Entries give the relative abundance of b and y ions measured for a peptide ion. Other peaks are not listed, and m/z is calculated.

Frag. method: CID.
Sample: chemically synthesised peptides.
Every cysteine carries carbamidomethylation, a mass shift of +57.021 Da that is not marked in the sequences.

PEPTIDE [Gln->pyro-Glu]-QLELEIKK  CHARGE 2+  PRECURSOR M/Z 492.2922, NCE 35
```
147.113,290 (y1)
225.123,220 (b2)
259.171,100 (y4(2+))
275.208,490 (y2)
315.713,100 (y5(2+))
354.166,689 (b3)
380.234,529 (y6(2+))
388.292,659 (y3)
419.239,200 (b7(2+))
436.776,250 (y7(2+))
467.250,509 (b4)
517.334,609 (y4)
596.293,490 (b5)
630.419,999 (y5)
709.377,320 (b6)
759.461,90 (y6)
837.472,519 (b7)
```

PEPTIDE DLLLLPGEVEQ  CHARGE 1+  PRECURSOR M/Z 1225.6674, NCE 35
```
455.286,20 (b4)
568.370,60 (b5)
658.304,999 (y6)
665.423,10 (b6)
722.445,30 (b7)
771.388,300 (y7)
851.487,160 (b8)
884.472,60 (y8)
950.556,310 (b9)
997.556,50 (y9)
1079.598,230 (b10)
1110.641,20 (y10)
```

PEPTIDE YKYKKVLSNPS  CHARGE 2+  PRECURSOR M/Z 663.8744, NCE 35
```
203.103,350 (y2)
292.166,310 (b2)
317.146,90 (y3)
404.178,60 (y4)
436.764,60 (y8(2+))
455.229,200 (b3)
462.289,50 (b7(2+))
505.805,40 (b8(2+))
517.262,130 (y5)
518.295,140 (y9(2+))
562.827,639 (b9(2+))
582.343,200 (y10(2+))
583.324,200 (b4)
611.353,380 (b10(2+))
616.330,190 (y6)
711.419,100 (b5)
744.425,350 (y7)
810.487,310 (b6)
872.520,270 (y8)
923.571,549 (b7)
1010.603,250 (b8)
1035.583,949 (y9)
1124.646,999 (b9)
```

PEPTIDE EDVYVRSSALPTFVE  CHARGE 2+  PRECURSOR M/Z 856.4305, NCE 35
```
394.197,20 (y3)
592.298,669 (y5)
606.277,10 (b5)
705.382,130 (y6)
733.370,80 (b13(2+))
734.396,40 (y13(2+))
762.378,20 (b6)
776.419,20 (y7)
782.904,290 (b14(2+))
936.442,30 (b8)
950.483,20 (y9)
1007.479,140 (b9)
1106.584,50 (y10)
1120.563,999 (b10)
1205.652,20 (y11)
1318.664,30 (b12)
1368.716,10 (y12)
1465.732,40 (b13)
```